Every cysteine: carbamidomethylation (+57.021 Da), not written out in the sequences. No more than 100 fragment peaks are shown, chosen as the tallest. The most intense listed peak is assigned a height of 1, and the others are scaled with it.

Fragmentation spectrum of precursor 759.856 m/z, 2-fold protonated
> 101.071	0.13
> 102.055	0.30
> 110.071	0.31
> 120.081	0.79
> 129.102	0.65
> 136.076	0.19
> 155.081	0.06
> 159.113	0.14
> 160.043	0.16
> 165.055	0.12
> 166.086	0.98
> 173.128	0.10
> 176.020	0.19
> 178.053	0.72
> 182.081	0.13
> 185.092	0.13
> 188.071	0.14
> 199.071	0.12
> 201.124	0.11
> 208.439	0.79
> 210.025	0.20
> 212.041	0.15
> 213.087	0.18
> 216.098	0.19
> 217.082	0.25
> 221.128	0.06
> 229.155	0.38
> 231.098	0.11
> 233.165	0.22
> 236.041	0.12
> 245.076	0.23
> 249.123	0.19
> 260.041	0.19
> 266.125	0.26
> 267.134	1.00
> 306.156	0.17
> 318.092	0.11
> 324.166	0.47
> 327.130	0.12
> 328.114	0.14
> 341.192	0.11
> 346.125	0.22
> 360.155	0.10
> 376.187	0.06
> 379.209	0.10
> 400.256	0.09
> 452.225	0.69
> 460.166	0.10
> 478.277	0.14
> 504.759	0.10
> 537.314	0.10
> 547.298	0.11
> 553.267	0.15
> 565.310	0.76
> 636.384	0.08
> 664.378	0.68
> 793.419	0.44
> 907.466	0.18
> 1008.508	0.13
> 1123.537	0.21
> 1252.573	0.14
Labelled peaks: 166.086 = y1 +F; 267.134 = y2 +T; 324.166 = b3 +SVH; 452.225 = b4 +Q; 565.310 = b5 +L; 664.378 = b6 +V; 793.419 = b7 +E; 907.466 = b8 +N; 1008.508 = b9 +T; 504.759 = b9^2+; 1123.537 = b10 +D; 1252.573 = b11 +E; 249.123 = y2-H2O; 306.156 = b3-H2O; 547.298 = b5-H2O; 553.267 = b10-H2O^2+; 159.113 = a2; 537.314 = a5; 636.384 = a6; 199.071 = internal TD-H2O; 213.087 = internal ET-H2O; 216.098 = internal NT; 217.082 = internal TD; 231.098 = internal ET; 245.076 = internal DE; 266.125 = internal HQ; 328.114 = internal TDE-H2O; 346.125 = internal TDE; 379.209 = internal HQL; 460.166 = internal ENTD; 478.277 = internal VHQL; 101.071 = Q immonium; 102.055 = E immonium; 110.071 = H immonium; 120.081 = F immonium
Ranking:
1. SVHQLVENTDETF, confident
Modifications: none | Chemical formula: C65H99N17O25 | Calculated monoisotopic mass: 1517.6998 Da

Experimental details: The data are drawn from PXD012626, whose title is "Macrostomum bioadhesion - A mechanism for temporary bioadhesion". The sample analysed here came from Macrostomum lignano. Recorded for this sample: strain: DV1; material: adhesive footprints. The sample was digested using chymotrypsin. Acquisition: HCD on Q Exactive.